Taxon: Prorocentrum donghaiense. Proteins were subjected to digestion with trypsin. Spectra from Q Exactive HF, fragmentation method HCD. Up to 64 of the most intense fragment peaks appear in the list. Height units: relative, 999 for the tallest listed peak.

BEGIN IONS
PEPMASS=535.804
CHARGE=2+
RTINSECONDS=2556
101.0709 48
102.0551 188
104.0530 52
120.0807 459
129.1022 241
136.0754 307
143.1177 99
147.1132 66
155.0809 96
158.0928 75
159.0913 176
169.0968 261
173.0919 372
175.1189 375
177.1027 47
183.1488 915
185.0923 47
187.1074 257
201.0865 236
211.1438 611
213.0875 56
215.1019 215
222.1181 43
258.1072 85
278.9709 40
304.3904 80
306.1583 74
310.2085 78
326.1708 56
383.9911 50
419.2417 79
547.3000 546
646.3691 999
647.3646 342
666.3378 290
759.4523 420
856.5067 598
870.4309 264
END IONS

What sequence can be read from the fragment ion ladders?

Precursor: m/z 535.804; charge: 2+; neutral mass: 1069.593 Da.

y series, C-terminal end first, starting from the mass of water plus a proton (19.018):
y1 175.1189: +156.1011 = R
y2 306.1583: +131.0394 = M
y3 419.2417: +113.0834 = L/I
y4 547.3000: +128.0583 = Q
y5 646.3691: +99.0691 = V
y6 759.4523: +113.0832 = L/I
y7 856.5067: +97.0544 = P
Taking the last y ion from MH+ leaves 214.09 = perhaps D + V (order unknown)

From these steps alone: [214.09]PLVQLMR. L is written for L/I.

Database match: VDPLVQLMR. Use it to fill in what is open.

214.09 Da is VD, whose residues add up to 214.095.
Total: 1069.595 Da calculated, 1069.593 Da from the precursor.

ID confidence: 99%
Fragment ions: 101.0709 = Imm-Q, 104.0530 = Imm-M, 158.0928 = y1-17, 175.1189 = y1, 187.1074 = a2, 215.1019 = b2, 306.1583 = y2, 326.1708 = DPL internal, 419.2417 = y3, 547.3000 = y4, 646.3691 = y5, 759.4523 = y6, 856.5067 = y7